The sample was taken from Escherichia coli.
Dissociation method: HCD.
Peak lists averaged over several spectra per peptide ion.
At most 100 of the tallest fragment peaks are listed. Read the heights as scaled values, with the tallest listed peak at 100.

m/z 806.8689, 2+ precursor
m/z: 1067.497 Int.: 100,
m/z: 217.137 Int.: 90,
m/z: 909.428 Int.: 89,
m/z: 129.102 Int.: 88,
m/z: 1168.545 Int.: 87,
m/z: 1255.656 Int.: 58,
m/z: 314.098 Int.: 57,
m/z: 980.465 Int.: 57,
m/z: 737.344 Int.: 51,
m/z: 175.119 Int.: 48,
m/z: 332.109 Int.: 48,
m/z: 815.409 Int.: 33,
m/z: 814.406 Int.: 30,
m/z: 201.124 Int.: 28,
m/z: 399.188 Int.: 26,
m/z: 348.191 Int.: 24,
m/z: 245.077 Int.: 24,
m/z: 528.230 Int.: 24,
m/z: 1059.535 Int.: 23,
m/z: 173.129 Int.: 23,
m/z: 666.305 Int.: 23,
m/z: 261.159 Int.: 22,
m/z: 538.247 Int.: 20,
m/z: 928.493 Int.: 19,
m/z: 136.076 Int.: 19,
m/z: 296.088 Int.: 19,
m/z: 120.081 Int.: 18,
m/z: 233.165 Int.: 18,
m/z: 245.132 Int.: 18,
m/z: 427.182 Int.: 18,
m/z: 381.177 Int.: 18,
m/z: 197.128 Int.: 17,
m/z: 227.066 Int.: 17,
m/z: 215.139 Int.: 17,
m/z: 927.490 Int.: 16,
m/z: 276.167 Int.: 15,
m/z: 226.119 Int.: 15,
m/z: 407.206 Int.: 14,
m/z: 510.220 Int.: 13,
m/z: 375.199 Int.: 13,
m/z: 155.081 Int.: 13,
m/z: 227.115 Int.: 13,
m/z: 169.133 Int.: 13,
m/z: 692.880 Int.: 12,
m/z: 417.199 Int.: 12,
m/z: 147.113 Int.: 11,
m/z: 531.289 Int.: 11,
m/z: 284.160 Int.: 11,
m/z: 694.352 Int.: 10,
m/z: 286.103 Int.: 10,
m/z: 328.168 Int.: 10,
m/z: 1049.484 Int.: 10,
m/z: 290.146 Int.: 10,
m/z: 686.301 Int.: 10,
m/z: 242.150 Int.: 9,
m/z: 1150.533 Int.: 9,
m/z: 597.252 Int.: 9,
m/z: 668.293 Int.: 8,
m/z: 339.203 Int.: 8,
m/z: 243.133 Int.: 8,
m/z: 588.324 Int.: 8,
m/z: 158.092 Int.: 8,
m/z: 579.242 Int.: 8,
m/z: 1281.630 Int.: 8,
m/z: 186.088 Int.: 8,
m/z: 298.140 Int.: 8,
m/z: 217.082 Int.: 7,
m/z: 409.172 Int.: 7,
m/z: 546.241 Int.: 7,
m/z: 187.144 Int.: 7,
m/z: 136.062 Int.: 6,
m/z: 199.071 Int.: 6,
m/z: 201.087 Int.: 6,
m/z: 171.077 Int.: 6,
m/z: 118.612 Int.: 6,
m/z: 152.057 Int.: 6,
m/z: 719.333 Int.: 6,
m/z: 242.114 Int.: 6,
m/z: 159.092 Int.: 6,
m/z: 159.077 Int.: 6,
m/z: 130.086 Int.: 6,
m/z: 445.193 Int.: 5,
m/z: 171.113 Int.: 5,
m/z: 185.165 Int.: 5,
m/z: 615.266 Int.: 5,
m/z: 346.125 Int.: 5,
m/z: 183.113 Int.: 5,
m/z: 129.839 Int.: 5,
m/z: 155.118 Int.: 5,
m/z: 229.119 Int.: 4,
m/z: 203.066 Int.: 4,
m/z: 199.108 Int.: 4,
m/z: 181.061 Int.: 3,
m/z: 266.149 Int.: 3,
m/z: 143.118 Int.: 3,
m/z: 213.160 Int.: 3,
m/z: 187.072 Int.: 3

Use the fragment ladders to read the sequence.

At charge 2+, a precursor m/z of 806.8689 gives a neutral mass of 1611.723 Da.

In the y series, reading runs from the C-terminus and begins at water plus a proton (19.018):
y1 175.119: +156.101 = R
y2 276.167: +101.048 = T
y3 407.206: +131.039 = M
y4 538.247: +131.041 = M
y5 666.305: +128.058 = Q
y6 737.344: +71.039 = A
y8 909.428: +172.084 = a gap, perhaps A + T
y9 980.465: +71.037 = A
y10 1067.497: +87.032 = S
y11 1168.545: +101.048 = T
y12 1281.630: +113.085 = L/I
Step from the last y ion to MH+: 331.10 = a gap of unknown composition

b-ion ladder, read starting at the N-terminus, from a single proton (1.007):
b2 245.077: +244.070 = a gap, perhaps D + E, or M(+15.99) + P
b3 332.109: +87.032 = S
b4 445.193: +113.084 = L/I
b5 546.241: +101.048 = T

Partial sequence: (244.070 Da)SLTSA(172.084 Da)AQMMTR. Read L as L or I.

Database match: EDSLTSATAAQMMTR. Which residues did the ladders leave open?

ED accounts for the 244.070 gap (calc. 244.070).
TA accounts for the 172.084 gap (calc. 172.085).
The whole peptide comes to 1611.723 Da, against 1611.723 measured.

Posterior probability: 99%
Matched peaks: 158.092 -> y1-17; 159.077 -> int SA; 173.129 -> int SL-28; 175.119 -> y1; 183.113 -> int SL-18; 187.144 -> int LT-28; 197.128 -> int LT-18; 201.124 -> int SL; 203.066 -> int DS; 215.139 -> int LT; 217.082 -> a2; 227.066 -> b2-18; 245.077 -> b2; 276.167 -> y2; 314.098 -> b3-18; 332.109 -> b3; 407.206 -> y3; 417.199 -> a4; 427.182 -> b4-18; 445.193 -> b4; 528.230 -> b5-18; 538.247 -> y4; 546.241 -> b5; 615.266 -> b6-18; 666.305 -> y5; 686.301 -> b7-18; 719.333 -> y6-18; 737.344 -> y6; 909.428 -> y8; 980.465 -> y9; 1049.484 -> y10-18; 1067.497 -> y10; 1150.533 -> y11-18; 1168.545 -> y11; 1281.630 -> y12